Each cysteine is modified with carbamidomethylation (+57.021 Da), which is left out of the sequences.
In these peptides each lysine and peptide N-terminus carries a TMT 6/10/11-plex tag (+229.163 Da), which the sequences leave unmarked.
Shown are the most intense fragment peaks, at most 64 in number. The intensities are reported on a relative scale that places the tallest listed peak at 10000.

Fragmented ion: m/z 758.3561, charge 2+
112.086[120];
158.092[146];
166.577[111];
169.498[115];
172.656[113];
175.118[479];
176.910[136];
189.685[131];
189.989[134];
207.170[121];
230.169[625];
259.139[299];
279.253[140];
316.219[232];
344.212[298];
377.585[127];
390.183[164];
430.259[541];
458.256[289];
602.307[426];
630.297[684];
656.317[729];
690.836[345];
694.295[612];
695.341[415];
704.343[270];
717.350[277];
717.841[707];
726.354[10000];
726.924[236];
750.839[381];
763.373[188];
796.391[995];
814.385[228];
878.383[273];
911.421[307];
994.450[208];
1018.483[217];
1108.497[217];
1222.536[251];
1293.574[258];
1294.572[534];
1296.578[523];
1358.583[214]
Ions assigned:
| m/z | ion |
|---|---|
| 175.12 | y1 +R |
| 695.34 | y7 |
| 796.39 | y8 +T |
| 911.42 | y9 +D |
| 344.21 | b1 +N |
| 458.26 | b2 +N |
| 878.38 | b6 |
| 158.09 | y1-NH3 |
| 259.14 | y2-NH3 |
| 390.18 | y8-NH3^2+ |
| 994.45 | y10-CH4SO |
| 1108.50 | y11-CH4SO |
| 656.32 | b4-CH4SO |
| 814.39 | b6-CH4SO |
| 1222.54 | b10-H2O |
| 316.22 | a1 |
| 430.26 | a2 |
| 726.35 | precursor-CH4SO^2+ |
| 112.09 | immonium R-NH3 |
| 230.17 | whole tag |
Matches:
#1 NNM(ox)DTGFGSATR - 99%
PTMs: oxidation on M3
Chemical formula: C58[13C]4H99N18[15N]O23S
Share of listed intensity explained: 71%
Protein match: Aminopeptidase N (ANPEP, P79171)
Location: 925-936
Precursor neutral mass: 1514.698 Da
Order not fixed by the main ion series: F7-T11

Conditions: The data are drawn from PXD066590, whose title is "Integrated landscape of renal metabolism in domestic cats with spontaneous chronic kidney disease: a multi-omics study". Derived from Felis catus. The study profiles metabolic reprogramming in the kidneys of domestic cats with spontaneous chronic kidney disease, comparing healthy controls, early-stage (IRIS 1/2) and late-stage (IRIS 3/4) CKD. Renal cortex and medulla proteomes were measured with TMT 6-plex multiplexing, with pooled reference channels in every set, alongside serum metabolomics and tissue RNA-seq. The sample: material: kidney cortex. Protein digestion was performed with trypsin. The data come from Orbitrap Fusion Lumos.